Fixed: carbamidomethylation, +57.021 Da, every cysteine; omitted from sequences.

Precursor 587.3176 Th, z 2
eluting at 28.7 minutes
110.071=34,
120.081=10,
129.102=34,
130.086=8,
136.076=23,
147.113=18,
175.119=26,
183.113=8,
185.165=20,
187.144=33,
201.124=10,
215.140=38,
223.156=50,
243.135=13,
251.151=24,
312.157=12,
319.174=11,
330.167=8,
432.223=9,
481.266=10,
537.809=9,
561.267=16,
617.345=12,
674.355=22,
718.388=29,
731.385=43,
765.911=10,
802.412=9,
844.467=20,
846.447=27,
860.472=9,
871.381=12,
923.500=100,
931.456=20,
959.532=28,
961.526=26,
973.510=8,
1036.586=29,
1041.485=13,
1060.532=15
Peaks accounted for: y(1) at 175.119, y(3) at 319.174, y(6) at 674.355, y(7) at 731.385, y(8) at 844.467, y(9) at 973.510, y(10) at 1060.532, b(2) at 201.124, b(3) at 330.167, b(2)-H2O at 183.113, b(3)-H2O at 312.157
First choice: LSELGQQVGSR
Match confidence: 99%
Not ruled out: none found
Modifications: none | Elemental formula: C48H84N16O18 | Theoretical neutral mass: 1172.6149 Da | Mass error: +4.9 ppm | Bond coverage: 7 of 10 | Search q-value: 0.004 | Observed mass: 1172.621 Da

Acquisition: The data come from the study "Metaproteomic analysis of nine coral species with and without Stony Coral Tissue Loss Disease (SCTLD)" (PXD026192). Recorded for this sample: organism: Meandrina meandrites; material: coral nubbin (tissue with skeleton). enzyme=trypsin. Spectra from Orbitrap Fusion Lumos.